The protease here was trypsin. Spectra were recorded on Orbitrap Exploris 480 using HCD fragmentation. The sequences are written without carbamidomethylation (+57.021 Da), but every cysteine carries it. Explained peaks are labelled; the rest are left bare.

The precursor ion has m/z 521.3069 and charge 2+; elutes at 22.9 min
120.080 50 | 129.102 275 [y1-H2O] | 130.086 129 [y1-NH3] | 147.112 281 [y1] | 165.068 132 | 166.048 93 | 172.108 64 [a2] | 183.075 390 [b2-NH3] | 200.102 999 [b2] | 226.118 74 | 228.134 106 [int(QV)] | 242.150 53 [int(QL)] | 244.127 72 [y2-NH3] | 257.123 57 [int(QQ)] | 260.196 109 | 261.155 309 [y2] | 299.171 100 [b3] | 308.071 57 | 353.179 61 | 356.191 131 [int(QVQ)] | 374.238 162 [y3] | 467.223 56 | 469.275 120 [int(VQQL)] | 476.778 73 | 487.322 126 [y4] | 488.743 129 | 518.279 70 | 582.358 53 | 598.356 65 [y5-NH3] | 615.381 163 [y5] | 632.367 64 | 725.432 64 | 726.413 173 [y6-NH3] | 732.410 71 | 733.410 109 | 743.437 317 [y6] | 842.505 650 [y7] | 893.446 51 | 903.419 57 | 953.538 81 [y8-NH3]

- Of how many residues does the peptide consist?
  9 residues long.

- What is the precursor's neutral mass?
  Mass (neutral) 1040.599 Da, computed as (m/z − 1.00728) × 2.

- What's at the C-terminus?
  It is lysine (K).

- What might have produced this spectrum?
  {"AQVQQLINK": "very high, 99%"}

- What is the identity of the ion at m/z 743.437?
  The peak at m/z 743.437 is assigned to y6, which represents the last 6 residues (QQLINK), charge 1+.

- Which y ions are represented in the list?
  y1, y2, y3, y4, y5, y6 and y7.

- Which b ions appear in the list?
  b2 and b3.